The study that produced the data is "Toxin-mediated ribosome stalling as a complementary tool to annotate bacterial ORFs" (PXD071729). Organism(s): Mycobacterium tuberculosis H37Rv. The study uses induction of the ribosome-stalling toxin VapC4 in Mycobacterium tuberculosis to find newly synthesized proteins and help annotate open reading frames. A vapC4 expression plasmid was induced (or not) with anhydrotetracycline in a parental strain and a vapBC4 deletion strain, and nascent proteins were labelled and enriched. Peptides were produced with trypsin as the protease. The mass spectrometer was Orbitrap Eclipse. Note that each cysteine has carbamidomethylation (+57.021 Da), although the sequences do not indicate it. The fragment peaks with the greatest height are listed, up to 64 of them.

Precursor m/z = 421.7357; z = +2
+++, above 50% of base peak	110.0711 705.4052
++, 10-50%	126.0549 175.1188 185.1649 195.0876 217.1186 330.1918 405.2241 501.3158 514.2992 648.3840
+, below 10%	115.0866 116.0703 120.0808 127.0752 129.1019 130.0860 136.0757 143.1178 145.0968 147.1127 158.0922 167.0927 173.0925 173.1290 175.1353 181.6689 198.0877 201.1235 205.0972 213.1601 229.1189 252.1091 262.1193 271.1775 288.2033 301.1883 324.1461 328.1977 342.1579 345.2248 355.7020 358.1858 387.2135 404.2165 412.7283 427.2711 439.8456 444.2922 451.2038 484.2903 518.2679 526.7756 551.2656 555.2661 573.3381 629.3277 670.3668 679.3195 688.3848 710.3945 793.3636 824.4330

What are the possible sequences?
  HGFGVGLR | 99%

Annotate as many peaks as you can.
110.0711 → immonium H
120.0808 → immonium F
158.0922 → y1-NH3
167.0927 → a2
175.1188 → y1
195.0876 → b2
205.0972 → int. GF
262.1193 → int. GFG
271.1775 → y2-NH3
288.2033 → y2
324.1461 → b3-H2O
328.1977 → y3-NH3
342.1579 → b3
345.2248 → y3
412.7283 → precursor-H2O^2+
427.2711 → y4-NH3
444.2922 → y4
484.2903 → y5-NH3
501.3158 → y5
555.2661 → b6
648.3840 → y6
688.3848 → y7-NH3
705.4052 → y7

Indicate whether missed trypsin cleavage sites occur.
Count: 0.

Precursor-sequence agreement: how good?
m/z (calc) = 421.7352; error = +1.2 ppm.